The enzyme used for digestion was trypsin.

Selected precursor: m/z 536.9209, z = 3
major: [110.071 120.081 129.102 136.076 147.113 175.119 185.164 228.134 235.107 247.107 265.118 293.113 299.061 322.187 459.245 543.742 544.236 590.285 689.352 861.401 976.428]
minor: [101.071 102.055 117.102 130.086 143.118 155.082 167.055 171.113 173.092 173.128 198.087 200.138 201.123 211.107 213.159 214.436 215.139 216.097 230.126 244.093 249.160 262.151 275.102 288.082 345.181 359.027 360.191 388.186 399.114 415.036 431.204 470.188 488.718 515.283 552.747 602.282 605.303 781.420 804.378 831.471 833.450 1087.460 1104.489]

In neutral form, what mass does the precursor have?
1607.741 Da, the result of (m/z minus 1.00728) times 3.

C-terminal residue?
Arginine, i.e. R.

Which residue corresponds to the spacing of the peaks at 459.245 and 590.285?
Measured gap 131.040 versus residue mass 131.040: a match to methionine (M).

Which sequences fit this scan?
EYIVQDGDVMHFR
Conf.: 0.99
Other contenders: none close

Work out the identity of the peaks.
101.071 (Q immonium); 102.055 (a1); 110.071 (H immonium); 120.081 (F immonium); 136.076 (Y immonium); 175.119 (y1); 185.164 (int IV-CO); 200.138 (int VQ-CO); 213.159 (int IV); 216.097 (int QD-CO); 228.134 (int VQ); 230.126 (y3 2+); 244.093 (int QD); 265.118 (a2); 275.102 (b2-H2O); 288.082 (int DGD); 293.113 (b2); 322.187 (y2); 345.181 (y5 2+); 388.186 (b3-H2O); 431.204 (y7 2+); 459.245 (y3); 488.718 (y8 2+); 543.742 (y9-H2O 2+); 544.236 (y9-NH3 2+); 552.747 (y9 2+); 590.285 (y4); 602.282 (y10 2+); 689.352 (y5); 804.378 (y6); 861.401 (y7); 976.428 (y8); 1087.460 (y9-NH3); 1104.489 (y9)

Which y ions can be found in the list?
y1, y2, y3, y4, y5, y6, y7, y8, y9 and y10.